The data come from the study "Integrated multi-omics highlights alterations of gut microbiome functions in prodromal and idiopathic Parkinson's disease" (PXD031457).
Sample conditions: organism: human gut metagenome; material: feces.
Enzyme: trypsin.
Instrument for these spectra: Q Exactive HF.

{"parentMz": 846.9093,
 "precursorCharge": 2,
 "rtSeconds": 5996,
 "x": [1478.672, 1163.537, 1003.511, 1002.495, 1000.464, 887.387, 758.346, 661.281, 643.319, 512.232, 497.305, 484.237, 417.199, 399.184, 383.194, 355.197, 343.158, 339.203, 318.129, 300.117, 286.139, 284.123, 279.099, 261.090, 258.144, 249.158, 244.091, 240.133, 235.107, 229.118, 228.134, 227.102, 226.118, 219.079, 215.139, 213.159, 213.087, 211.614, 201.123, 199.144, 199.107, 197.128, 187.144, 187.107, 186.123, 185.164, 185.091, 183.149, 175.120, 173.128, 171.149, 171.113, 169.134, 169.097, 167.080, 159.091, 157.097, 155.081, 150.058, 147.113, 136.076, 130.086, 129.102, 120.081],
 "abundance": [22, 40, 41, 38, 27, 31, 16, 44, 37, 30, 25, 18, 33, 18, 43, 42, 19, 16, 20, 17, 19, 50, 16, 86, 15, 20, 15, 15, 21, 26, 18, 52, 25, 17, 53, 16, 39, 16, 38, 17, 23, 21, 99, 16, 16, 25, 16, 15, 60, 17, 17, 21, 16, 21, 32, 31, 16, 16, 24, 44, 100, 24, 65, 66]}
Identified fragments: y1 +R (175.120), y5 (643.319), y6 +D (758.346), y7 +E (887.387), y8 +I (1000.464), y9 +Y (1163.537), y12 +SDI (1478.672), b2 +TI (215.139), b4 +SD (417.199), b2-H2O (197.128), b4-H2O (399.184), a2 (187.144), immonium F (120.081), immonium Y (136.076)
Interpretation: TISDIYIEDASYFR
Match probability: 99%
PTMs: none | Elemental formula: C77H113N17O26 | Intensity explained: 32% | Cleavages seen: 8 of 13 | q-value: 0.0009 | Measured neutral mass: 1691.804 Da | Stretches of unproven order: T1-I2, S3-D4, A10-F13